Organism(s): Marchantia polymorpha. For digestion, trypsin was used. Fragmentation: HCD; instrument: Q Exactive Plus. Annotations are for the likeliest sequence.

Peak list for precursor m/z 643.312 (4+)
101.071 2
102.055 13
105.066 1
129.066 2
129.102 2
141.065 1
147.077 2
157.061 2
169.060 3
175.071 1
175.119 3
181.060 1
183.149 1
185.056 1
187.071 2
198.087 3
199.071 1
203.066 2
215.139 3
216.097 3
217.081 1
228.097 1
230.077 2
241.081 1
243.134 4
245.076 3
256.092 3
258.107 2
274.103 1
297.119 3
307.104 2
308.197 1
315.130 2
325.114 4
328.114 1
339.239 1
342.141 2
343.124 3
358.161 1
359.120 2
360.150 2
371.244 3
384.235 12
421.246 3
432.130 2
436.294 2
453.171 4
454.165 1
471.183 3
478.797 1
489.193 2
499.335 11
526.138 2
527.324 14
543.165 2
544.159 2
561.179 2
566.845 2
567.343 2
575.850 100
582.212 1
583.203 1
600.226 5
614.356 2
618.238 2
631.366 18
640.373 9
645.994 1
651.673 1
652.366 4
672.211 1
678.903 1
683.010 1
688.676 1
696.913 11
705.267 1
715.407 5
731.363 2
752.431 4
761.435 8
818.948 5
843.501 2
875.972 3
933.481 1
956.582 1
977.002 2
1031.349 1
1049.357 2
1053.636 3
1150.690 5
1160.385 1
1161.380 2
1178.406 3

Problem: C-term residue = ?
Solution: It is arginine (R).

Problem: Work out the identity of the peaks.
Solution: 101.071 (imm(Q)) | 102.055 (a1+) | 147.077 (int(SS-CO)) | 157.061 (int(SS-H2O)) | 169.060 (b2-H2O+) | 175.071 (int(SS)) | 175.119 (y1+) | 185.056 (int(SD-H2O)) | 187.071 (b2+) | 198.087 (int(SQ-H2O)) | 199.071 (int(ES-H2O)) | 203.066 (int(SD)) | 215.139 (int(EL-CO)) | 216.097 (int(SQ)) | 217.081 (int(ES)) | 230.077 (int(DN)) | 243.134 (int(EL)) | 245.076 (int(DE)) | 256.092 (b3-H2O+) | 258.107 (int(QE)) | 274.103 (b3+) | 308.197 (int(PPL)) | 339.239 (int(PLK)) | 343.124 (b4-H2O+) | 358.161 (int(DEL)) | 359.120 (int(NDE)) | 360.150 (int(GSSQ)) | 371.244 (y3+) | 384.235 (y10+++) | 436.294 (int(PPLK)) | 471.183 (b5-H2O+) | 478.797 (y8++) | 489.193 (b5+) | 499.335 (y4+) | 527.324 (y9++) | 566.845 (y10-H2O++) | 567.343 (y10-NH3++) | 575.850 (y10++) | 600.226 (b6-H2O+) | 614.356 (y5+) | 618.238 (b6+) | 631.366 (y11-H2O++) | 640.373 (y11++) | 651.673 (y17+++) | 652.366 (int(PPLKTD)) | 696.913 (y12++) | 705.267 (b7+) | 715.407 (y6+) | 752.431 (y13-H2O++) | 761.435 (y13++) | 818.948 (y14++) | 843.501 (y7+) | 875.972 (y15++) | 933.481 (y16++) | 956.582 (y8+) | 977.002 (y17++) | 1031.349 (b10-H2O+) | 1049.357 (b10+) | 1053.636 (y9+) | 1150.690 (y10+) | 1160.385 (b11-H2O+) | 1161.380 (b11-NH3+) | 1178.406 (b11+)

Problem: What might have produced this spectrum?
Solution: EGSSQESDNDELEPPLKTDKPVR (secure, 99%)

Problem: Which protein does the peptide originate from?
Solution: Band 7 domain-containing protein (AXG93_4485s1080, A0A176WH56), residues 467 to 489 (not unique: other genes encoding it, 1).

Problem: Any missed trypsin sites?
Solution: 1 found, after K17.